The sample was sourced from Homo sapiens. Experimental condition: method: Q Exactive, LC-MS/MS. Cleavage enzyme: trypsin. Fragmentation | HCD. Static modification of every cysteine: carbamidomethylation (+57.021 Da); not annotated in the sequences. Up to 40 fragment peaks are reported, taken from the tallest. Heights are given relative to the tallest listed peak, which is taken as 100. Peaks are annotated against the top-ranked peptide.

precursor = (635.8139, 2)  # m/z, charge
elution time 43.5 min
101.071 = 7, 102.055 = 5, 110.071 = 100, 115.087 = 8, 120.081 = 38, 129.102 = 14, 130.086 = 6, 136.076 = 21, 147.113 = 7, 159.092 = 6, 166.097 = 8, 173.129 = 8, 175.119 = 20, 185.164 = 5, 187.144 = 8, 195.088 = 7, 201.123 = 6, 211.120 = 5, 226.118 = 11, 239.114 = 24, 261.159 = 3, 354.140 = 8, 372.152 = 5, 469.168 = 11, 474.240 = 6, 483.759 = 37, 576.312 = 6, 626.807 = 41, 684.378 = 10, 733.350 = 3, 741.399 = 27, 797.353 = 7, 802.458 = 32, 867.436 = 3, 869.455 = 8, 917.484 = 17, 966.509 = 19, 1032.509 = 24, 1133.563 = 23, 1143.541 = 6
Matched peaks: Imm-H 110.071, prec-H2O(2+) 626.807, y6 802.458, b2 239.114, y8 1032.509, y9 1133.563, y1 175.119, y7 917.484, b4 469.168, y5-NH3 684.378, b3 354.140, internal TV-CO 173.129, Imm-Q 101.071, internal TV 201.123, Imm-W 159.092, a2 211.120
Possible peptides:
1. HTDN(+0.98)TVQWLR (99%)
Precursor error: +2.4 ppm; Matched intensity: 56%; Cleavages seen: 5 of 9; From protein: Ras GTPase-activating-like protein IQGAP2 (IQGAP2, Q13576); Protein positions: 109-118; Taxon: Homo sapiens